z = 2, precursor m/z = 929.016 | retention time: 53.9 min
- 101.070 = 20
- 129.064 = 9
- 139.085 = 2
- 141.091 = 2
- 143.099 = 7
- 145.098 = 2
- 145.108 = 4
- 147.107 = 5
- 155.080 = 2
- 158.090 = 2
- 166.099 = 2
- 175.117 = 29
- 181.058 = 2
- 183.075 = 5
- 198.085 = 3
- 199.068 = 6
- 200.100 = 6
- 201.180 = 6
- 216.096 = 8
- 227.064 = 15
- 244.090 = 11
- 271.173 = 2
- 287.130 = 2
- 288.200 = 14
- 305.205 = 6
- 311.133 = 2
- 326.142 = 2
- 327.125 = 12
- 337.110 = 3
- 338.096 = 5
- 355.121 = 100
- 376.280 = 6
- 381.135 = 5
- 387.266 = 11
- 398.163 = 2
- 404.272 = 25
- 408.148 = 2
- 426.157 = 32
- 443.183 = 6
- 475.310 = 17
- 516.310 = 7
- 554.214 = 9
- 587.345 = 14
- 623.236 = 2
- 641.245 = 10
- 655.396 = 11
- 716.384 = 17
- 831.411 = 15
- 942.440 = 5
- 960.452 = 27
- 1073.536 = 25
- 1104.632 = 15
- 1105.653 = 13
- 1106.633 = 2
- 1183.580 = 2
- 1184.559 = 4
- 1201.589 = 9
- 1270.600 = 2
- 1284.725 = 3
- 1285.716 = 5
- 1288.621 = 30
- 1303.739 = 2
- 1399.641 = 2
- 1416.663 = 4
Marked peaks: 158.090 y1-NH3, 175.117 y1, 271.173 y2-NH3, 288.200 y2, 376.280 a1, 387.266 y3, 404.272 b1, 475.310 b2, 655.396 b4-H3PO4, 1104.632 y11, 1284.725 y13-H3PO4
Leading candidate: [+304.2054]-VAPT[+79.9663]PPLAAGPNVLR
Confidence in the match: fairly confident, 90%
Formula: C74[13C]7H138N22[15N]O24P
Calculated mass: 1856.0228 Da
Share of listed intensity explained: 22%
Cleavages seen: 6 of 14
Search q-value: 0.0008
Source protein: UV excision repair protein RAD23 (Dmel\CG10694, Q9VCD5)
Position in protein: 86-100
Protein's organism: Drosophila melanogaster

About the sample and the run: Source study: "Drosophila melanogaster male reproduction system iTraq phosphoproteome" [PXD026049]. Species sampled: Drosophila melanogaster. The sample: material: male reproductive system (testis, accessory gland, ejaculatory duct, ejaculatory bulb); extract: TiO2 phosphopeptide enrichment; mixed conditions: Wolbachia wMel-infected and uninfected males, 3 replicates each. Proteolysis: trypsin. Mass spectrometer: Q Exactive HF. Fragmentation method: HCD.